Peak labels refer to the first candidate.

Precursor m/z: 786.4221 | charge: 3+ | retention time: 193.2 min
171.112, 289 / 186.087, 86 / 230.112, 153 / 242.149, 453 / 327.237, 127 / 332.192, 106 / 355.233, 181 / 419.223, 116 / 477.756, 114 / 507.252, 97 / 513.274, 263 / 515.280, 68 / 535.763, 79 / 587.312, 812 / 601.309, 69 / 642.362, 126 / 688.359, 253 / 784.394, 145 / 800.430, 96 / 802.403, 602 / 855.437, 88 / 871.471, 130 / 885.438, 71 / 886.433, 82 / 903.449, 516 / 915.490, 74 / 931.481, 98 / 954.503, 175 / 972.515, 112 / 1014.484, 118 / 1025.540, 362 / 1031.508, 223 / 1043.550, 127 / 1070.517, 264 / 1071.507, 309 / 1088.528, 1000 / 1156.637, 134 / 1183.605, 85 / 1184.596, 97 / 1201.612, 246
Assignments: 332.192 = y4, 419.223 = y5 +S, 587.312 = y7 +PA, 688.359 = y8 +T, 802.403 = y9 +N, 903.449 = y10 +T, 1031.508 = y11 +Q, 1088.528 = y12 +G, 1201.612 = y13 +I, 601.309 = y13(2+), 171.112 = b2 +AV, 242.149 = b3 +A, 355.233 = b4 +I, 642.362 = b6 +MK[Formyl], 800.430 = b8 +SA, 871.471 = b9 +A, 972.515 = b10 +T, 1043.550 = b11 +A, 1156.637 = b12 +L, 784.394 = y9-H2O, 885.438 = y10-H2O, 1014.484 = y11-NH3, 507.252 = y11-H2O(2+), 1070.517 = y12-H2O, 1071.507 = y12-NH3, 535.763 = y12-H2O(2+), 1183.605 = y13-H2O, 1184.596 = y13-NH3, 954.503 = b10-H2O, 477.756 = b10-H2O(2+), 1025.540 = b11-H2O, 513.274 = b11-H2O(2+), 327.237 = a4, 186.087 = internal-GQ, 230.112 = internal-QT
Candidate sequences: {"AVAIMK[Formyl]SAATALIGQTNTPASGGAK": 0.85}
PTMs: formylation on K6
Precursor error: +1.0 ppm
Explained intensity: 95%
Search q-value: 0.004

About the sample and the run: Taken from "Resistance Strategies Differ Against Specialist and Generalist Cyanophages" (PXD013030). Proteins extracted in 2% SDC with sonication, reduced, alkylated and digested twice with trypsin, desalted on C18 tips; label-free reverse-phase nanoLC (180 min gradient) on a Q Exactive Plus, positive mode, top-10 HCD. Sample details: organism: Synechococcus; treatment: cyanophage infection. Proteolysis was carried out with trypsin. Fragmentation was carried out by HCD.